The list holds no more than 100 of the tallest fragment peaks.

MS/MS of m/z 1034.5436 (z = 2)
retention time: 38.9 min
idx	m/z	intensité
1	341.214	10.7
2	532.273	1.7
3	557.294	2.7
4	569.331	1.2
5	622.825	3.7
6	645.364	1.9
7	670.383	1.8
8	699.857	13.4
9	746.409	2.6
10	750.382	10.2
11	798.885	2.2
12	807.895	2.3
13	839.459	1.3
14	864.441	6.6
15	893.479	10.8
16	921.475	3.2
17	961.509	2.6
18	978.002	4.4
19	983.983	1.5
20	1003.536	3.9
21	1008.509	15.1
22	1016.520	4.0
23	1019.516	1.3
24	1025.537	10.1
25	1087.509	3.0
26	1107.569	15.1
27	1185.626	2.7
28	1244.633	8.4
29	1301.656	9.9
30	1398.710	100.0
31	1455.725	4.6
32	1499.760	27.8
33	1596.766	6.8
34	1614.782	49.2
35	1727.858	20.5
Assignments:
ion	m/z
y(4)	532.273
y(5)	645.364
y(6)	746.409
y(7)	893.479
y(8)	1008.509
y(9)	1107.569
y(10)	1244.633
y(10) 2+	622.825
y(11)	1301.656
y(12)	1398.710
y(12) 2+	699.857
y(13)	1499.760
y(13) 2+	750.382
y(14)	1614.782
y(14) 2+	807.895
y(15)	1727.858
y(15) 2+	864.441
y(17) 2+	978.002
b(3)	341.214
b(5)	569.331
b(6)	670.383
b(9)	961.509
y(14)-H2O	1596.766
y(14)-H2O 2+	798.885
parent-H2O 2+	1025.537
Hits:
  INIIDTPGHVDFTLEVER	confident
Calculated monoisotopic mass: 2067.0637 Da
Precursor error: +4.3 ppm
Matched intensity: 92%
Backbone bonds with an ion: 13 of 17
Neutral mass: 2067.073 Da

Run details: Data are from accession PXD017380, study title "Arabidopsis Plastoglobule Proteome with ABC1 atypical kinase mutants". Derived from Arabidopsis thaliana. Sample details: strain: Col-0; time: 2.5 weeks growth; medium: soil, 16 hour photoperiod. The proteins were cleaved with trypsin. The spectra were recorded on Q Exactive.